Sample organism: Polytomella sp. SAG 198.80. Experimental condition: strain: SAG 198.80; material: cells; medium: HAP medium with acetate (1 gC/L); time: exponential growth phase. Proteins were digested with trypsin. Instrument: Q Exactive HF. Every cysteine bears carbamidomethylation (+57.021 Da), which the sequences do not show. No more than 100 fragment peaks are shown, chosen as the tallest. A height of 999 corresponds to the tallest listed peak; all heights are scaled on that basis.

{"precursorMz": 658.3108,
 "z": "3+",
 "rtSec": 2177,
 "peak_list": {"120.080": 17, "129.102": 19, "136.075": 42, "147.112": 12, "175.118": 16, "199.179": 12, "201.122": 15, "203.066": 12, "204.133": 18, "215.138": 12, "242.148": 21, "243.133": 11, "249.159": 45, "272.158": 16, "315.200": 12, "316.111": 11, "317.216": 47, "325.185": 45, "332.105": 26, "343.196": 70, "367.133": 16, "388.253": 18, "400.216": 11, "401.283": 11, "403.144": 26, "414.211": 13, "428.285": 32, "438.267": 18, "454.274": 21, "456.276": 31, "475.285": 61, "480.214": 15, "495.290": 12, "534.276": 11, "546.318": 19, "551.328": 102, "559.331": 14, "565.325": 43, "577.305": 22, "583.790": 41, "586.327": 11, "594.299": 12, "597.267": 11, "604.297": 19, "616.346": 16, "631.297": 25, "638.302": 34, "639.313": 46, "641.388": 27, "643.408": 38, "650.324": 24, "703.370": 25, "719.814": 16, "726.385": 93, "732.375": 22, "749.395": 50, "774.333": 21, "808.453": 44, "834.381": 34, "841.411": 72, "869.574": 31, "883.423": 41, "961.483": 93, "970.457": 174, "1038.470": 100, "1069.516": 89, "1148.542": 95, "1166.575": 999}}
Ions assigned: [(1166.575, "y9"), (970.457, "y7"), (726.385, "y5"), (1069.516, "y8"), (841.411, "y6"), (639.313, "y10-NH3²⁺"), (325.185, "internal QPV"), (249.159, "a2"), (136.075, "Imm-Y"), (583.790, "y9²⁺"), (403.144, "internal SDEA"), (332.105, "internal SDE"), (129.102, "y1-H2O"), (120.080, "Imm-F"), (203.066, "internal SD"), (147.112, "y1"), (316.111, "internal DEA")]
ID: IYSDEAQPVEDFFREK (prob. 0.90)
Calculated mass: 1971.9214 Da | Error: -5.5 ppm | Explained intensity: 54% | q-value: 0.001 | Source protein: adenylate kinase (PPAR00522_LOCUS22526, A0A7S0VMY3) | Precursor neutral mass: 1971.911 Da | Order taken from the database: I1-Q7, F12-E15